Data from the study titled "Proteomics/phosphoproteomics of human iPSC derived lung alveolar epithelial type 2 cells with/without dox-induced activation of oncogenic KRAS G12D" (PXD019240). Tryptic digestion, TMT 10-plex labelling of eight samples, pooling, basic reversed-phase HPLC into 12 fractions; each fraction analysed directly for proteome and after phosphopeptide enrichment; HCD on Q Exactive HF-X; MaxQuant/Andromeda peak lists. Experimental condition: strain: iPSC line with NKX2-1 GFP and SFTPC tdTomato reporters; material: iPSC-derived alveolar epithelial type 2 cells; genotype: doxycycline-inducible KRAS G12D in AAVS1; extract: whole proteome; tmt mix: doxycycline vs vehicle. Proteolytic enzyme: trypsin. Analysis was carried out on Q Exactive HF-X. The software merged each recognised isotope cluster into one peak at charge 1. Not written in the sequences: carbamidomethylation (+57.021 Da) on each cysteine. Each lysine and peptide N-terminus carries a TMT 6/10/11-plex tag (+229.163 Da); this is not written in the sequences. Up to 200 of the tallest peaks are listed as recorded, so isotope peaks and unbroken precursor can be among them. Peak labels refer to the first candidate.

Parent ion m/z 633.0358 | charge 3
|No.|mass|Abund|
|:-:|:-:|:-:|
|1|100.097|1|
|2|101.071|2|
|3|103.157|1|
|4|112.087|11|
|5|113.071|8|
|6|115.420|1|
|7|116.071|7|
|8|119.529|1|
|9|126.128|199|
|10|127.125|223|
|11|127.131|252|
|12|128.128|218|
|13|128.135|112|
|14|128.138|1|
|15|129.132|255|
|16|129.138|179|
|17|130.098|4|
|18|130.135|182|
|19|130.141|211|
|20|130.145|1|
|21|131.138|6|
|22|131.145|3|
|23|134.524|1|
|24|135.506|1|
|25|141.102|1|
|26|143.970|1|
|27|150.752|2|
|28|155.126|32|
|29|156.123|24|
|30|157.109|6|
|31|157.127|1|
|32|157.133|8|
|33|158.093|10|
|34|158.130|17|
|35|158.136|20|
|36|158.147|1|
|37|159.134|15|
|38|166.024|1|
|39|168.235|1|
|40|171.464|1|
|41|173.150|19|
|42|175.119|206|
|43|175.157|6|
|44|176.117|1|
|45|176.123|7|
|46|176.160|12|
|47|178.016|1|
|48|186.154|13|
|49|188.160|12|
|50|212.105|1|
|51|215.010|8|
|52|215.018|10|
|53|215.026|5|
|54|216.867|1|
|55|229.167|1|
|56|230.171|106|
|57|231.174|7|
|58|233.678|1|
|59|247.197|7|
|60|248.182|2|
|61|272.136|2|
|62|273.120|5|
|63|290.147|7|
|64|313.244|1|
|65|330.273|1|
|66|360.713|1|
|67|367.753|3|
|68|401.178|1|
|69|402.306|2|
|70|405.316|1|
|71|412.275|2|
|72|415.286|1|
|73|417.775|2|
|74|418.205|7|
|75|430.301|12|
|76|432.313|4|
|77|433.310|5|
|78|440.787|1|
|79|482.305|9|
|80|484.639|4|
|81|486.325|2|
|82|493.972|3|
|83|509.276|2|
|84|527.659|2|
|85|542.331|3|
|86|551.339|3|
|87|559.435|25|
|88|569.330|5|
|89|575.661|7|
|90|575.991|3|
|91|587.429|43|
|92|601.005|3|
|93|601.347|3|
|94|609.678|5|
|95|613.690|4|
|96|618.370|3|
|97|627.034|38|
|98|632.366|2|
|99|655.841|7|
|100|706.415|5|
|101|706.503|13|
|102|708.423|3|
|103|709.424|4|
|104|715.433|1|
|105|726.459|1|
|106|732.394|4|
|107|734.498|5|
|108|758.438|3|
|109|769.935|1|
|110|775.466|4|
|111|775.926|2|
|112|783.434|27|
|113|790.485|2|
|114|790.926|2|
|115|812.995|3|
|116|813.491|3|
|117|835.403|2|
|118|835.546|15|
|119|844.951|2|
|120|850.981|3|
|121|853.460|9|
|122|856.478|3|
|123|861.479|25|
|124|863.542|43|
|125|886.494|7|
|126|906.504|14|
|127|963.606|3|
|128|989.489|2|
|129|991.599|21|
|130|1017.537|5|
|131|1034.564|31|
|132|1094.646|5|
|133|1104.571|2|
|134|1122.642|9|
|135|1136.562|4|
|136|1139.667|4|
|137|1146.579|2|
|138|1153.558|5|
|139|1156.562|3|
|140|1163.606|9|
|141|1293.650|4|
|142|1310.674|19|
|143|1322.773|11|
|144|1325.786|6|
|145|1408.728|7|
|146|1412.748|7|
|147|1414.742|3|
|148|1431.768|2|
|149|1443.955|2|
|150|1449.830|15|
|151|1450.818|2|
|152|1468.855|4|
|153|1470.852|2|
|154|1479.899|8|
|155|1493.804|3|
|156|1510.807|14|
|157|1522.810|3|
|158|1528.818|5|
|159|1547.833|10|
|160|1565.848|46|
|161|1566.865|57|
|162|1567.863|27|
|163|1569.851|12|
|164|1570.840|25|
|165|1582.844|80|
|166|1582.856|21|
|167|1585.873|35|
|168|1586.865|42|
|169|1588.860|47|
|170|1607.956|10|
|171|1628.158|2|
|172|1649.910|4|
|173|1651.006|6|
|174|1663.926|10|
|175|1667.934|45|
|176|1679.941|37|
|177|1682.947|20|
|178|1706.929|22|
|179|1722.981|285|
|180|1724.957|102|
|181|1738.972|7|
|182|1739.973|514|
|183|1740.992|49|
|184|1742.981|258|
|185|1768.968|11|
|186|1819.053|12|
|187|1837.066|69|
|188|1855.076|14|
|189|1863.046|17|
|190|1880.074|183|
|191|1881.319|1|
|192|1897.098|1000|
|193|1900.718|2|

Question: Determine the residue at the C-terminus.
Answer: Arginine [R].

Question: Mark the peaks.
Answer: 175.119 (y1); 290.147 (y2); 418.205 (y3); 775.466 (y4); 906.504 (y5); 1034.564 (y6); 1163.606 (y7); 1310.674 (y8); 655.841 (y8²⁺); 587.429 (b1); 734.498 (b2); 367.753 (b2²⁺); 863.542 (b3); 991.599 (b4); 1122.642 (b5); 1479.899 (b6); 1607.956 (b7); 1722.981 (b8); 157.109 (y1-H2O); 158.093 (y1-NH3); 272.136 (y2-H2O); 273.120 (y2-NH3); 401.178 (y3-NH3); 758.438 (y4-NH3); 1017.537 (y6-NH3); 509.276 (y6-NH3²⁺); 1146.579 (y7-NH3); 1293.650 (y8-NH3); 559.435 (a1); 706.503 (a2); 835.546 (a3); 963.606 (a4); 1094.646 (a5); 627.034 (p-H2O³⁺); 1897.098 (p); 601.347 (internal-KQD); 732.394 (internal-MKQD); 101.071 (Imm-Q); 112.087 (Imm-R-NH3); 230.171 (whole tag); 126.128 (reporter); 127.125 (reporter); 127.131 (reporter); 128.128 (reporter); 128.135 (reporter); 128.138 (reporter); 129.132 (reporter); 129.138 (reporter); 130.135 (reporter); 130.141 (reporter); 130.145 (reporter); 131.138 (reporter); 131.145 (reporter); 176.123 (y1 isotope); 231.174 (whole tag isotope)

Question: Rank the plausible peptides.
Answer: {"KFEQMKQDR": "99%"}

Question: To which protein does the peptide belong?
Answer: Polyadenylate-binding protein 1 (PABPC1, P11940), residues 279 to 287.

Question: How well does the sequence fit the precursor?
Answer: The mass error is -0.2 ppm, as the calculated m/z is 633.0359.

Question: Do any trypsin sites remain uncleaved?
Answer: The sequence shows 2: after K1 and K6.

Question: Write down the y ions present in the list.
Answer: y1, y2, y3, y4, y5, y6, y7 and y8.